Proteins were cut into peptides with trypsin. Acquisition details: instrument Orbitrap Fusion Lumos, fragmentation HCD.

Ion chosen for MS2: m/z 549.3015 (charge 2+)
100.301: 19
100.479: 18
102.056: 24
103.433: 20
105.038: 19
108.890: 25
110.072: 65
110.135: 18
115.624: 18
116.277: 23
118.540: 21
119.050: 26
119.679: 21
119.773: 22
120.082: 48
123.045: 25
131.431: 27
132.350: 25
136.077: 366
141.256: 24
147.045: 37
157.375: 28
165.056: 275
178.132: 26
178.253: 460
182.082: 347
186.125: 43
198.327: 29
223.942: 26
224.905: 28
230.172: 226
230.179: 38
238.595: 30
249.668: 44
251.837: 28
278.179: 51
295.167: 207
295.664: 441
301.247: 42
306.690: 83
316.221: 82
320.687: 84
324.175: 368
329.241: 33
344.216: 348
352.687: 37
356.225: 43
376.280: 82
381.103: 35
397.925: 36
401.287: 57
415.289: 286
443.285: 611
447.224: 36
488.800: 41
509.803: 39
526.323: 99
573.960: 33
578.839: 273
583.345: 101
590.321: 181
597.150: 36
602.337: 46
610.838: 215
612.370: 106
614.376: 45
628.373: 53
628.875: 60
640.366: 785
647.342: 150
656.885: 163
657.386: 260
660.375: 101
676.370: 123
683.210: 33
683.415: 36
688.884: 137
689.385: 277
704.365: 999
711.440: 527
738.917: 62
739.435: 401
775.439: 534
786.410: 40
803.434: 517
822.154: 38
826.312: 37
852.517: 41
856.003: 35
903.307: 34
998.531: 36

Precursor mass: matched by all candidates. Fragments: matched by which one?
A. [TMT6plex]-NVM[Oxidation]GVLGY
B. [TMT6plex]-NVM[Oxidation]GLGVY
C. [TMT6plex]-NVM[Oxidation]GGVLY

Candidate C, [TMT6plex]-NVM[Oxidation]GGVLY. b and y ions matched to peaks: 5 for A, 5 for B and 8 for C.

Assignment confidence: 99%
Explained peaks: 704.365 = b5+; 640.366 = b5-CH4SO+; 443.285 = b2+; 775.439 = a6+; 803.434 = b6+; 739.435 = b6-CH4SO+; 136.077 = immonium Y; 344.216 = b1+; 182.082 = y1+; 415.289 = a2+; 230.172 = whole tag; 295.167 = y2+; 590.321 = b3+; 647.342 = b4+; 676.370 = a5+; 583.345 = b4-CH4SO+; 526.323 = b3-CH4SO+; 316.221 = a1+; 852.517 = b7-CH4SO+; 786.410 = b6-NH3+